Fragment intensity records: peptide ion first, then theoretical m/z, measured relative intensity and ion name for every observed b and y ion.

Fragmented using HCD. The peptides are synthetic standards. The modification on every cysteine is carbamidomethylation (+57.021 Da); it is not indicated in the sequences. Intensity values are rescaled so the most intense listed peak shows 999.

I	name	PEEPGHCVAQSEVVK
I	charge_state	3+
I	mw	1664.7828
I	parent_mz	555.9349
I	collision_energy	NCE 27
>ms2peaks
147.11 ... 196 [y1]
227.10 ... 393 [b2]
246.18 ... 120 [y2]
324.14 ... 178 [b6++]
345.25 ... 34 [y3]
356.15 ... 287 [b3]
404.16 ... 563 [b7++]
453.69 ... 232 [b8++]
489.21 ... 140 [b9++]
510.26 ... 60 [y9++]
553.24 ... 91 [b10++]
561.32 ... 116 [y5]
578.79 ... 99 [y10++]
596.76 ... 40 [b11++]
647.28 ... 170 [b6]
655.83 ... 999 [y12++]
661.28 ... 301 [b12++]
689.38 ... 162 [y6]
710.81 ... 145 [b13++]
720.35 ... 312 [y13++]
760.42 ... 494 [y7]
784.87 ... 540 [y14++]
859.49 ... 254 [y8]
1019.52 ... 253 [y9]
END

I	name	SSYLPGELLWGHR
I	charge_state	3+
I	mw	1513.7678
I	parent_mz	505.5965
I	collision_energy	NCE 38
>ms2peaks
175.07 ... 193 [b2]
175.12 ... 402 [y1]
312.18 ... 90 [y2]
334.68 ... 39 [y5++]
338.13 ... 151 [b3]
369.20 ... 555 [y3]
484.26 ... 41 [y8++]
532.79 ... 467 [y9++]
555.28 ... 999 [y4]
668.36 ... 587 [y5]
781.45 ... 302 [y6]
910.49 ... 135 [y7]
967.51 ... 526 [y8]
1064.56 ... 305 [y9]
END

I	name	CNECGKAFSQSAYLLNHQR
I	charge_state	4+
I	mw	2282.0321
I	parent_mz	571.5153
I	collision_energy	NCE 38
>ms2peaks
175.12 ... 310 [y1]
220.62 ... 36 [y3++]
275.08 ... 246 [b2]
277.64 ... 90 [y4++]
303.18 ... 238 [y2]
334.19 ... 149 [y5++]
390.73 ... 113 [y6++]
404.12 ... 277 [b3]
440.24 ... 350 [y3]
472.26 ... 122 [y7++]
554.28 ... 934 [y4]
658.84 ... 33 [y11++]
667.36 ... 999 [y5]
780.45 ... 689 [y6]
820.31 ... 44 [b7]
943.51 ... 470 [y7]
967.38 ... 26 [b8]
1014.55 ... 170 [y8]
1101.58 ... 238 [y9]
END

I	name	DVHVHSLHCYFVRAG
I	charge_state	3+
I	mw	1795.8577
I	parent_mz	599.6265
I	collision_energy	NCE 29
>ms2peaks
147.08 ... 200 [y2]
215.10 ... 279 [b2]
226.12 ... 173 [b4++]
352.16 ... 760 [b3]
436.71 ... 123 [y7++]
451.23 ... 263 [b4]
463.24 ... 334 [b8++]
505.24 ... 999 [y8++]
543.25 ... 309 [b9++]
549.31 ... 284 [y5]
588.29 ... 302 [b5]
605.30 ... 316 [y10++]
673.82 ... 770 [y11++]
675.32 ... 124 [b6]
712.38 ... 513 [y6]
723.36 ... 728 [y12++]
788.40 ... 240 [b7]
791.89 ... 447 [y13++]
872.41 ... 614 [y7]
1009.47 ... 154 [y8]
END

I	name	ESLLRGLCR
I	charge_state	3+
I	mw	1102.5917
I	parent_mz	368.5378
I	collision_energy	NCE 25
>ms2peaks
168.08 ... 2 [y2++]
175.12 ... 23 [y1]
217.08 ... 5 [b2]
224.62 ... 3 [y3++]
253.13 ... 1 [y4++]
328.69 ... 1 [b6++]
331.18 ... 648 [y5++]
335.15 ... 109 [y2]
387.72 ... 999 [y6++]
444.27 ... 416 [y7++]
448.23 ... 17 [y3]
487.78 ... 194 [y8++]
505.26 ... 104 [y4]
END

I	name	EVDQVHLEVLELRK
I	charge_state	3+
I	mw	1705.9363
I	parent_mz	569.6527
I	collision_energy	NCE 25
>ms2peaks
147.11 ... 19 [y1]
208.65 ... 9 [y3++]
229.12 ... 108 [b2]
273.17 ... 12 [y4++]
303.21 ... 18 [y2]
329.72 ... 113 [y5++]
344.15 ... 5 [b3]
379.25 ... 81 [y6++]
411.21 ... 6 [b7++]
416.30 ... 105 [y3]
443.77 ... 20 [y7++]
472.20 ... 10 [b4]
475.73 ... 5 [b8++]
500.31 ... 39 [y8++]
525.27 ... 25 [b9++]
545.34 ... 238 [y4]
568.84 ... 380 [y9++]
571.27 ... 7 [b5]
618.38 ... 305 [y10++]
658.42 ... 207 [y5]
682.41 ... 121 [y11++]
708.33 ... 3 [b6]
739.92 ... 999 [y12++]
757.49 ... 77 [y6]
780.92 ... 21 [b13++]
789.45 ... 58 [y13++]
821.42 ... 15 [b7]
886.54 ... 42 [y7]
950.46 ... 11 [b8]
999.62 ... 33 [y8]
1049.53 ... 8 [b9]
1136.68 ... 10 [y9]
1162.61 ... 3 [b10]
END

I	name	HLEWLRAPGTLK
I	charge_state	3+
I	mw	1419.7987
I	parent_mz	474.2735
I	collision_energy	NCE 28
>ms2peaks
147.11 ... 587 [y1]
251.15 ... 473 [b2]
258.16 ... 15 [y5++]
260.20 ... 100 [y2]
361.24 ... 9 [y3]
380.19 ... 71 [b3]
418.23 ... 73 [b6++]
428.27 ... 16 [y8++]
453.75 ... 58 [b7++]
515.32 ... 64 [y5]
521.31 ... 174 [y9++]
530.79 ... 134 [b9++]
566.27 ... 54 [b4]
581.31 ... 988 [b10++]
585.84 ... 799 [y10++]
637.85 ... 506 [b11++]
642.38 ... 999 [y11++]
679.36 ... 16 [b5]
742.46 ... 15 [y7]
835.46 ... 12 [b6]
855.54 ... 12 [y8]
906.49 ... 19 [b7]
1041.62 ... 20 [y9]
1161.62 ... 66 [b10]
END

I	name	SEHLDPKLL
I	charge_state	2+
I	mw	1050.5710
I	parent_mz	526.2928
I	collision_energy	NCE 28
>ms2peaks
132.10 ... 46 [y1]
217.08 ... 31 [b2]
245.19 ... 200 [y2]
354.14 ... 255 [b3]
373.28 ... 32 [y3]
404.20 ... 133 [b7++]
418.26 ... 262 [y7++]
460.75 ... 289 [b8++]
467.22 ... 127 [b4]
470.33 ... 566 [y4]
482.78 ... 19 [y8++]
582.25 ... 999 [b5]
585.36 ... 52 [y5]
679.30 ... 55 [b6]
698.44 ... 60 [y6]
807.40 ... 211 [b7]
835.50 ... 36 [y7]
920.48 ... 30 [b8]
END

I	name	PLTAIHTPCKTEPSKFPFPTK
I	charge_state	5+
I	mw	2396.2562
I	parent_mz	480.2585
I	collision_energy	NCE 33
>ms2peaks
147.11 ... 190 [y1]
173.11 ... 18 [y3++]
211.14 ... 232 [b2]
248.16 ... 170 [y2]
295.17 ... 273 [y5++]
312.19 ... 79 [b3]
317.19 ... 214 [b6++]
345.21 ... 999 [y3]
350.20 ... 26 [y9+++]
367.71 ... 112 [b7++]
368.71 ... 68 [y6++]
383.23 ... 209 [b4]
407.55 ... 12 [b11+++]
432.75 ... 13 [y7++]
450.57 ... 7 [b12+++]
492.28 ... 218 [y4]
496.31 ... 108 [b5]
511.93 ... 15 [b14+++]
524.79 ... 240 [y9++]
554.63 ... 28 [b15+++]
555.29 ... 130 [y14+++]
560.30 ... 28 [b10++]
588.97 ... 37 [y15+++]
589.33 ... 499 [y5]
603.65 ... 23 [b16+++]
610.83 ... 13 [b11++]
633.37 ... 39 [b6]
634.66 ... 59 [y16+++]
672.35 ... 36 [y17+++]
675.35 ... 22 [b12++]
696.03 ... 26 [y18+++]
703.89 ... 17 [y12++]
729.71 ... 21 [y19+++]
734.42 ... 22 [b7]
736.40 ... 106 [y6]
783.90 ... 33 [y13++]
832.43 ... 52 [y14++]
864.50 ... 20 [y7]
882.95 ... 22 [y15++]
951.53 ... 45 [y8]
1048.58 ... 52 [y9]
END

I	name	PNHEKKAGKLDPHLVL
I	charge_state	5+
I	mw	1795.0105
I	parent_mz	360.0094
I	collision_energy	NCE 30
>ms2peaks
132.10 ... 625 [y1]
212.10 ... 314 [b2]
231.17 ... 30 [y2]
303.65 ... 35 [b5++]
330.85 ... 26 [b9+++]
349.16 ... 185 [b3]
367.70 ... 152 [b6++]
403.22 ... 106 [b7++]
406.89 ... 116 [b11+++]
478.20 ... 219 [b4]
484.93 ... 999 [b13+++]
495.78 ... 98 [b9++]
522.62 ... 91 [b14+++]
552.32 ... 40 [b10++]
606.30 ... 74 [b5]
609.83 ... 342 [b11++]
658.36 ... 71 [b12++]
726.89 ... 230 [b13++]
734.39 ... 37 [b6]
END

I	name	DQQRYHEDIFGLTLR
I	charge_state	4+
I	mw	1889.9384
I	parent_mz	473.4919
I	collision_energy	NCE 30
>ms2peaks
175.12 ... 87 [y1]
195.13 ... 25 [y3++]
244.09 ... 14 [b2]
251.67 ... 10 [y4++]
288.20 ... 103 [y2]
353.72 ... 3 [y6++]
358.15 ... 9 [b8+++]
389.25 ... 375 [y3]
414.69 ... 38 [b6++]
479.21 ... 78 [b7++]
502.33 ... 69 [y4]
535.25 ... 4 [b13+++]
536.73 ... 999 [b8++]
559.36 ... 245 [y5]
593.27 ... 255 [b9++]
666.80 ... 38 [b10++]
691.32 ... 17 [b5]
695.31 ... 165 [b11++]
706.42 ... 10 [y6]
751.85 ... 3 [b12++]
828.37 ... 23 [b6]
957.42 ... 4 [b7]
1072.44 ... 22 [b8]
END

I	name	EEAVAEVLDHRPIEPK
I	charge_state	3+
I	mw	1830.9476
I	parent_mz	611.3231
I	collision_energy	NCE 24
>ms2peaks
147.11 ... 65 [y1]
187.11 ... 27 [y3++]
244.17 ... 199 [y2]
259.09 ... 143 [b2]
330.13 ... 102 [b3]
429.20 ... 31 [b4]
438.76 ... 108 [y7++]
496.27 ... 45 [y8++]
552.81 ... 45 [y9++]
666.87 ... 306 [y11++]
702.39 ... 999 [y12++]
730.38 ... 39 [b13++]
751.92 ... 272 [y13++]
787.44 ... 393 [y14++]
794.90 ... 103 [b14++]
1093.52 ... 31 [b10]
END